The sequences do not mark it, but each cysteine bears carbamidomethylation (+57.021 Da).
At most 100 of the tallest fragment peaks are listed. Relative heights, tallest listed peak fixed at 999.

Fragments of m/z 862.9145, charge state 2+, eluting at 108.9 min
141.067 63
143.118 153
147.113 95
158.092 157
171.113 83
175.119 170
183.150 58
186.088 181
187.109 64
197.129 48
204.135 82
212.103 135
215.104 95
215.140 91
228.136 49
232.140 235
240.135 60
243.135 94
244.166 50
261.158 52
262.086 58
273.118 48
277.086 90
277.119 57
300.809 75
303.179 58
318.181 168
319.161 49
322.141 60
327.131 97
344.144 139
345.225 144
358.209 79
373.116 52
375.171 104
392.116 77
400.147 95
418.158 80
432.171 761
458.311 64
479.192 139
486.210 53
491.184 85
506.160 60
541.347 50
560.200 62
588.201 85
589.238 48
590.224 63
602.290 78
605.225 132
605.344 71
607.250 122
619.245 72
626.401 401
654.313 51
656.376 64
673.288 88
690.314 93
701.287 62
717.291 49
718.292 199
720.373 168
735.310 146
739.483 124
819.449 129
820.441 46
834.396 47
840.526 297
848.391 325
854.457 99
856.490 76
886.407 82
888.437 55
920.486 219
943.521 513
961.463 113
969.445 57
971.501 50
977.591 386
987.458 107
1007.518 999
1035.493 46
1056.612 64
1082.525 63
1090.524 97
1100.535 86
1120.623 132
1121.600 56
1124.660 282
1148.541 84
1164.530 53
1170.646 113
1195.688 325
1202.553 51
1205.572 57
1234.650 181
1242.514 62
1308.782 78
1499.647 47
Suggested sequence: VDEM(ox)NISTVDM(ox)ILGR
Estimated probability: 99%
Other candidates: none in contention
PTMs: oxidation on M4 and oxidation on M11 | Formula: C70H121N19O27S2 | Calculated monoisotopic mass: 1723.8121 Da | Precursor mass error: +1.4 ppm | Bond coverage: 13 of 14 | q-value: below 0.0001 | Protein match: All-trans-retinol dehydrogenase [NAD(+)] ADH4 (Adh4, Q64563) | Residues: 301-315 | Protein's organism: Rattus norvegicus | Residues whose order the peaks leave open: V1-D2
Identified fragments:
y9+	1007.518
y9-CH4SO+	943.521
y2+	232.140
y8+	920.486
y11+	1234.650
y1+	175.119
y6+	720.373
y1-NH3+	158.092
y3+	345.225
b3+	344.144
b5+	605.225
y10+	1120.623
y7+	819.449
y11-CH4SO+	1170.646
b9-H2O+	987.458
M(ox)NI internal	375.171
b2+	215.104
b4+	491.184
b5-NH3+	588.201
DEM(ox) internal	392.116
y8-CH4SO+	856.490
y5+	605.344
a2+	187.109
y4+	458.311
y6-CH4SO+	656.376
y10-CH4SO+	1056.612
b6-NH3+	701.287
DEM(ox)N internal	506.160
b6-CH4SO+	654.313
y5-CH4SO+	541.347
Apparently also in the isolation window: NASNPLAHYDDTAEEILQQCDGK/3 at m/z 863.72, with y1+ 147.113, b2+ 186.088, y2+ 204.135, b3+ 273.118, y3+ 319.161, y4+ 479.192, y5+ 607.250, y6+ 735.310, y7+ 848.391, y9+ 1090.524, b14+ 1499.647

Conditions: The sample analysed here came from Rattus norvegicus. Sample details: strain: Sprague-Dawley; material: liver; treatment: none (standard diet alone); dose: 0 mg/kg body weight; medium: standard diet; time: 12 weeks. Protease used: trypsin. Spectra were recorded on Q Exactive using HCD fragmentation.